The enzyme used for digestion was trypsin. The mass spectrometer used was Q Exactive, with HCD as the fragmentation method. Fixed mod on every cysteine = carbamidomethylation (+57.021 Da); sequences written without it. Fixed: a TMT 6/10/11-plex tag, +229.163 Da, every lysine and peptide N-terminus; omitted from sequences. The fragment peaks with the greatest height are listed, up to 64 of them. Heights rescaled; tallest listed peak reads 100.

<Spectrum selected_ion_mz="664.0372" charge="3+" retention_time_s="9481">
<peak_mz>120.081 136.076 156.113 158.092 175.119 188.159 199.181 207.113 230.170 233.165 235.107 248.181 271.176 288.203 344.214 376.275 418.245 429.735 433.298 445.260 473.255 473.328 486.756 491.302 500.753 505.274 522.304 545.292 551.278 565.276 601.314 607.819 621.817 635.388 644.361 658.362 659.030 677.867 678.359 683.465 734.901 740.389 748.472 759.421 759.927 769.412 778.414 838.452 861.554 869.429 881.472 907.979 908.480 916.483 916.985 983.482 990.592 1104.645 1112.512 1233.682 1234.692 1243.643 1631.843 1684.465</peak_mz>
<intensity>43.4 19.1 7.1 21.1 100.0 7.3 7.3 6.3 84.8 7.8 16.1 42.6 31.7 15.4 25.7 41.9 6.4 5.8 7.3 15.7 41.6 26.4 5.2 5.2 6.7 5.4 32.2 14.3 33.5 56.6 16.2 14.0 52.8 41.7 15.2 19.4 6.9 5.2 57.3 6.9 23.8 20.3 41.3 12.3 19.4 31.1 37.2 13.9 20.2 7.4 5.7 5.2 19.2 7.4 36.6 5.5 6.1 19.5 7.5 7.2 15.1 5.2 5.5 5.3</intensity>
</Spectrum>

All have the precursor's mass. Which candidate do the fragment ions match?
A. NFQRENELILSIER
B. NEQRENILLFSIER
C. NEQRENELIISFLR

C. Matched ions (b and y): 3 for A, 10 for B and 19 for C.

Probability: 99%
Assigned peaks: 175.119 = y1; 230.170 = intact tag; 678.359 = b9²⁺; 565.276 = b7²⁺; 621.817 = b8²⁺; 120.081 = imm(F); 635.388 = y5; 473.255 = b2; 748.472 = y6; 778.414 = b11²⁺; 522.304 = y4; 271.176 = y2-NH3; 769.412 = b11-H2O²⁺; 344.214 = b1; 734.901 = b10²⁺; 158.092 = y1-NH3; 740.389 = b4-NH3; 861.554 = y7; 1104.645 = y9; 759.927 = y12²⁺ M+1; 658.362 = parent-NH3³⁺; 601.314 = b3; 235.107 = int. SF; 445.260 = a2; 288.203 = y2; 759.421 = y12²⁺; 1112.512 = b7-NH3; 869.429 = b5-NH3; 1233.682 = y10; 500.753 = b6²⁺; 418.245 = y3-NH3; 207.113 = int. SF-CO; 990.592 = y8; 983.482 = b6-NH3; 505.274 = y4-NH3